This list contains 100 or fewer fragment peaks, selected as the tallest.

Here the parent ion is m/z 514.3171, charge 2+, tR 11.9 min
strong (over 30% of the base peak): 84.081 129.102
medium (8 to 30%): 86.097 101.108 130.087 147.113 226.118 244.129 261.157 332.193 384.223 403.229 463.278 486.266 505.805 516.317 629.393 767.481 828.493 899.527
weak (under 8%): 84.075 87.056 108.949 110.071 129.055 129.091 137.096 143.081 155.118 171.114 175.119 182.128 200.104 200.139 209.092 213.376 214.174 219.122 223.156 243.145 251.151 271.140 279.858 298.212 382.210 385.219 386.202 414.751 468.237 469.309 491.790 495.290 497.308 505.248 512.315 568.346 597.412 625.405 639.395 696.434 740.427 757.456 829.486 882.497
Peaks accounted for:
- immonium K-NH3, 84.08
- immonium L/I, 86.10
- immonium N, 87.06
- a1, 101.11
- y1-H2O, 129.10
- y1-NH3, 130.09
- internal-AA, 143.08
- y1, 147.11
- b2-H2O, 182.13
- internal-AQ, 200.10
- b2, 200.14
- y2-H2O, 243.15
- y2-NH3, 244.13
- y2, 261.16
- internal-AAQ, 271.14
- internal-IIA, 298.21
- y3, 332.19
- b4-NH3, 382.21
- internal-AAQI, 384.22
- y4-H2O, 385.22
- y4-NH3, 386.20
- y4, 403.23
- y8++, 414.75
- b5-NH3, 495.29
- p-NH3++, 505.81
- b5, 512.32
- y5, 516.32
- a6, 597.41
- b6, 625.41
- y6, 629.39
- b7, 696.43
- y7-NH3, 740.43
- y7, 757.46
- b8, 767.48
- y8, 828.49
- y9-NH3, 882.50
- y9, 899.53
Candidate sequences:
#1 KAAQIIAANK, near certain, 99%
Modifications: none
Molecular formula: C45H82N14O13
Theoretical neutral mass: 1026.6186 Da
Mass error: +1.0 ppm
Measured neutral mass: 1026.620 Da

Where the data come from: Sample species: Maribacter sp. MAR_2009_72. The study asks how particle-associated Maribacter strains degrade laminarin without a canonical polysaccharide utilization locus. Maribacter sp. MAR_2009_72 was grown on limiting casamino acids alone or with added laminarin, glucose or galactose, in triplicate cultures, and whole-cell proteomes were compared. The sample: strain: MAR_2009_72 (DSM 29384); material: cells; medium: HaHa_100V with 0.3 g/L casamino acids; treatment: galactose; dose: 2 g/L; time: harvest at OD600 0.25. The digesting enzyme was trypsin. The instrument was Q Exactive HF, and the fragmentation method was HCD.